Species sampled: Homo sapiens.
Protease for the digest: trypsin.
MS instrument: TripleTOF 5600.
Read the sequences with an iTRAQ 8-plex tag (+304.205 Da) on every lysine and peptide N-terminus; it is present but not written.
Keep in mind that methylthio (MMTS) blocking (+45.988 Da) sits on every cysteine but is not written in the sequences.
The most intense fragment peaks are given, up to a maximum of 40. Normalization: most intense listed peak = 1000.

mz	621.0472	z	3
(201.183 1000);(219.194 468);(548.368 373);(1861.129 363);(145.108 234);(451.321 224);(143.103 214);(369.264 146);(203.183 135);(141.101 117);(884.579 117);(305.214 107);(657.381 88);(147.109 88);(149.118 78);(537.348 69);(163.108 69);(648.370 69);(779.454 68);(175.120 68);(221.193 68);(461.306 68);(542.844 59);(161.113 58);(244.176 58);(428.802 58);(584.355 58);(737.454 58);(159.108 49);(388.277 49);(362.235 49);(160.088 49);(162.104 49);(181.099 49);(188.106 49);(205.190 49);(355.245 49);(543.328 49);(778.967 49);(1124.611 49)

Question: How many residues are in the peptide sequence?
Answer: Residues: 8.

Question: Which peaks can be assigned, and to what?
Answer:
y1 +K: 451.321
y2 +P: 548.368
y7: 1124.611
b1^2 +K: 369.264
b2 +F: 884.579
b4^2 +AE: 542.844
b6^2 +TQ: 657.381
b5-H2O^2: 584.355
b6-H2O^2: 648.370
p: 1861.129
whole tag: 305.214

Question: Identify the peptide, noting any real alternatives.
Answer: KFAETQPK
Confidence in the match: near certain, 98%

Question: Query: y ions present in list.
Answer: y1, y2 and y7.

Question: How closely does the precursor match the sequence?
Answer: By calculation the m/z is 621.0485, which means an error of -2.1 ppm.

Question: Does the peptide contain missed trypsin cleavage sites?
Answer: Uncut after K1; total 1.

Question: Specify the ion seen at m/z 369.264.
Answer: That peak, m/z 369.264, is b1^2: the first residue (K), charge 2+.